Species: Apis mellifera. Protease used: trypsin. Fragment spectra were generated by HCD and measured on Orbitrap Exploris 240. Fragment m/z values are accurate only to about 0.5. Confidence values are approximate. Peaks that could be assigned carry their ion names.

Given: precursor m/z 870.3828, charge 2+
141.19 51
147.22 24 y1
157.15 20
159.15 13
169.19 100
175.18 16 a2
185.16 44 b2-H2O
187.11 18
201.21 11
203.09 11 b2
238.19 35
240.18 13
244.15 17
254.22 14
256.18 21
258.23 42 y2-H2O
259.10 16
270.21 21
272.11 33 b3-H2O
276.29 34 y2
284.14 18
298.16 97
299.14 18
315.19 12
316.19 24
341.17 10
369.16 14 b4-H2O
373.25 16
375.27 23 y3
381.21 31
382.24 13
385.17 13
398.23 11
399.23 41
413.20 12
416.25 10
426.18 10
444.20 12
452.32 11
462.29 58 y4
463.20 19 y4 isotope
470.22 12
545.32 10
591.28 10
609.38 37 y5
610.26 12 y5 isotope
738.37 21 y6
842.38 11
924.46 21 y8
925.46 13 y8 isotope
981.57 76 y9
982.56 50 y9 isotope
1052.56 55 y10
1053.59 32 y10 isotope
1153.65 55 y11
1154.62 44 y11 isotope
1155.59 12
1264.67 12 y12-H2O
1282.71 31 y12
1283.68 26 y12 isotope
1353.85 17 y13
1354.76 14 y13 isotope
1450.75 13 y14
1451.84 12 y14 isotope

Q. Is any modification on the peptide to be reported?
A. Nope.

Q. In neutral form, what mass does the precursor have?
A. 1738.751 Da. Working: subtract the proton mass 1.00728 from the m/z, then multiply by 2.

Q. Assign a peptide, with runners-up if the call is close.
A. DSSPAETAGGEEFSVEK (near certain, 99%)

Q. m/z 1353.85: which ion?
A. That peak, m/z 1353.85, is y13: the last 13 residues (AETAGGEEFSVEK), charge 1+.

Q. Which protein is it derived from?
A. Heterochromatin protein 1 (410395, A0A7M7R4G9), residues 6 to 22.

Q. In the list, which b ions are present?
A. b2.

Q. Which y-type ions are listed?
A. y1, y2, y3, y4, y5, y6, y8, y9, y10, y11, y12, y13 and y14.